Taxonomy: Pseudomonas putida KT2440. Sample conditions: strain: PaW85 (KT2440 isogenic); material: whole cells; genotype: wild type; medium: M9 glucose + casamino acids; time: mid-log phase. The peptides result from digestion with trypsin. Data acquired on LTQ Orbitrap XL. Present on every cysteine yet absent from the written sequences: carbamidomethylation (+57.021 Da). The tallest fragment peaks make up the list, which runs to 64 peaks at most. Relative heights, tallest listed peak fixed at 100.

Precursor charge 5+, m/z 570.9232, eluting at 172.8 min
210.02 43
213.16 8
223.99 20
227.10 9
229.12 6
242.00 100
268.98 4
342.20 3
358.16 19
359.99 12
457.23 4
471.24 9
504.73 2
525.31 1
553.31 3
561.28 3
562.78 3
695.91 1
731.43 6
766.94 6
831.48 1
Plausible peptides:
* VVPIHAELTTQEAADLLNVSRPHLVK: weak, 60%
* none of these: weak, 40%
Precursor neutral mass: 2849.580 Da
Peak labels:
y9²⁺: 525.31
y12²⁺: 695.91
y13²⁺: 731.43
y14²⁺: 766.94
y15²⁺: 831.48